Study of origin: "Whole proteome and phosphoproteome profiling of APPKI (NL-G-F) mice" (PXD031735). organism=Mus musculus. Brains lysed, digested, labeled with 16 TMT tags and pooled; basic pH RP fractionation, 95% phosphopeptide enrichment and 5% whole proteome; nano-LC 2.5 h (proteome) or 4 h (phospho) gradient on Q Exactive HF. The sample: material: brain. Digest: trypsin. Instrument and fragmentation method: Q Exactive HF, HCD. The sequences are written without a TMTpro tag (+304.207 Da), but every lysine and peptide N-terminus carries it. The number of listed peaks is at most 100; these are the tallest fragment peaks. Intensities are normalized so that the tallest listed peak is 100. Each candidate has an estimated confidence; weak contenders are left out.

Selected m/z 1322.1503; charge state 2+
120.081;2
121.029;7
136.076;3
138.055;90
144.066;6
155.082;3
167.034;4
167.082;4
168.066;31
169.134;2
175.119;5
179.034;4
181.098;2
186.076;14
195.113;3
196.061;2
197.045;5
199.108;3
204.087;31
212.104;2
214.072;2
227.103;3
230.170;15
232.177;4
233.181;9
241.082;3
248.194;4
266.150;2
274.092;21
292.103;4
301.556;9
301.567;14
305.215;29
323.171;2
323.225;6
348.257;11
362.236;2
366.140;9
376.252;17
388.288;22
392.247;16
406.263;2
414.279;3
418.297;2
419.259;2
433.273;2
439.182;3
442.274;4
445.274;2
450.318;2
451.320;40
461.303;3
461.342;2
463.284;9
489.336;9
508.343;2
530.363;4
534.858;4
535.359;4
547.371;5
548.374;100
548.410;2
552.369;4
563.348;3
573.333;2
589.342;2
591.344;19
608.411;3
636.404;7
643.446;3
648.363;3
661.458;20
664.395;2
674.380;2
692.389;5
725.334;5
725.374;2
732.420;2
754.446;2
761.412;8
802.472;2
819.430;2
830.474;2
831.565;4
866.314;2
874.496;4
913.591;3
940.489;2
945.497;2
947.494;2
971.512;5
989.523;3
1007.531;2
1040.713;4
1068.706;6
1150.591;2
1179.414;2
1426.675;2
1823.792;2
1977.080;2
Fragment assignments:
m/z 305.22: cleaved tag
m/z 392.25: b1
m/z 445.27: b2-H2O
m/z 451.32: y1
m/z 463.28: b2
m/z 530.36: y2-H2O
m/z 548.37: y2
m/z 563.35: a3
m/z 573.33: b3-H2O
m/z 591.34: b3
m/z 643.45: y3-H2O
m/z 661.46: y3
m/z 664.40: a4
m/z 674.38: b4-H2O
m/z 692.39: b4
m/z 761.41: b5-H2O
m/z 831.57: y5
m/z 874.50: b6-H2O
m/z 989.52: b7-H2O
m/z 1007.53: b7
Assignment: SAQTSLDS(+79.97)QEEAT(+79.97)GILPK
How sure: about even
Runners-up: SAQTS(+79.97)LDSQEEAT(+79.97)GILPK - less likely; SAQTS(+79.97)LDS(+79.97)QEEATGILPK - less likely
Positional isomers that this scan does not fully resolve.